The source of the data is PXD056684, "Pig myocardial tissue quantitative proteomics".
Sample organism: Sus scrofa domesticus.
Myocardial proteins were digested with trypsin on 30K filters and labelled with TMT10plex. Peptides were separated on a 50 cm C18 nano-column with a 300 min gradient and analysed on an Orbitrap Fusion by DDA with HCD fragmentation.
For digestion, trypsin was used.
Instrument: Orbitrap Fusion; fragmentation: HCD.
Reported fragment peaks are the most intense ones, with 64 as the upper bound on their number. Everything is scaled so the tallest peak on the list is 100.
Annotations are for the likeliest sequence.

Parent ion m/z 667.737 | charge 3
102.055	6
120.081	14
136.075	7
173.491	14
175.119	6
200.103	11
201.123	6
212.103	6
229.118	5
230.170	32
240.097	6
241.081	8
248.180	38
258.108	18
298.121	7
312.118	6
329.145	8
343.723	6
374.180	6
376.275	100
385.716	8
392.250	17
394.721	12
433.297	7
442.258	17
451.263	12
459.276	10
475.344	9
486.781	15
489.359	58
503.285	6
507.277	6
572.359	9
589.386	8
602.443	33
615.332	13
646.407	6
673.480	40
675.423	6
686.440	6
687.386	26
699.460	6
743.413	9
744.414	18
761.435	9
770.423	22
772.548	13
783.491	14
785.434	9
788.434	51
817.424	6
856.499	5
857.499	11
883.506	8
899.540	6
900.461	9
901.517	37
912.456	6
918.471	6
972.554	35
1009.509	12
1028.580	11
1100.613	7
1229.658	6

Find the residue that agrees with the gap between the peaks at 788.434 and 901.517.
The gap amounts to 113.083; the matching residue is leucine or isoleucine (L/I) at residue mass 113.084.

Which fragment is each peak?
y1 (376.275) | y2 (489.359) | y3 (602.443) | y4 (673.480) | y5 (772.548) | b2 (459.276) | b3 (572.359) | b4 (687.386) | b5 (788.434) | b6 (901.517) | b7 (972.554) | b8 (1100.613) | b9 (1229.658) | b5-H2O (770.423) | b6-H2O (883.506) | int. AQ (200.103) | int. LD-CO (201.123) | int. LD (229.118) | int. QE-H2O (240.097) | int. QE (258.108) | int. AQE (329.145) | imm. E (102.055) | intact tag (230.170)

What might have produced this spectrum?
[TMT6plex]-TQLDTLAQEVALLK[TMT6plex], probability 0.99

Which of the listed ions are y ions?
y1, y2, y3, y4 and y5.

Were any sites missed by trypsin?
No missed sites.

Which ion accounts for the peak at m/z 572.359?
m/z 572.359 is assigned as b3, that is, the first 3 residues (TQL), charge 1+.

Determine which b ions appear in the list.
b2, b3, b4, b5, b6, b7, b8 and b9.